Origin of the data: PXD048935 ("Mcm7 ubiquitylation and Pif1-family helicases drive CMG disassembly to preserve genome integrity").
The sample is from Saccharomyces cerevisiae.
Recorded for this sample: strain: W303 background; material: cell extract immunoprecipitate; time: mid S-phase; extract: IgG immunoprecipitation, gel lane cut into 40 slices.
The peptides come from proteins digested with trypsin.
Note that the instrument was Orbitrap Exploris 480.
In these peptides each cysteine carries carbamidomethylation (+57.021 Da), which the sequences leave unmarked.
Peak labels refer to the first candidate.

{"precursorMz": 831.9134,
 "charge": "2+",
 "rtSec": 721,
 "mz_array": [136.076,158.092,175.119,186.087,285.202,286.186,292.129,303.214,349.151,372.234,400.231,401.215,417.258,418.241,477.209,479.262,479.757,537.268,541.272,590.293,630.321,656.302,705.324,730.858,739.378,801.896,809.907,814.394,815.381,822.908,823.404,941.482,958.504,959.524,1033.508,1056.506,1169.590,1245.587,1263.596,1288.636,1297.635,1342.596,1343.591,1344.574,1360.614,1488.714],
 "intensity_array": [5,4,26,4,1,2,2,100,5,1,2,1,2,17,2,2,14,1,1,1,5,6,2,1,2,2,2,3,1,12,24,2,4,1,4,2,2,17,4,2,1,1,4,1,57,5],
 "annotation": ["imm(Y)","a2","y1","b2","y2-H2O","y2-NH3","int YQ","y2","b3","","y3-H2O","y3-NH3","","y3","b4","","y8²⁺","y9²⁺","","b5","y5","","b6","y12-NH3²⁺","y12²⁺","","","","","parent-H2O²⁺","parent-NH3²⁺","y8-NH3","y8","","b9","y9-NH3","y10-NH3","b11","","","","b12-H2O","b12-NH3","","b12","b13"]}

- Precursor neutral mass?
  Subtract 1.00728 from the m/z and multiply the result by 2: 1661.812 Da.

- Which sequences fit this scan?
  NAYQLDTARPDN[Deamidated]KR, near certain

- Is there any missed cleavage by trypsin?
  Missed sites: 1, after K13.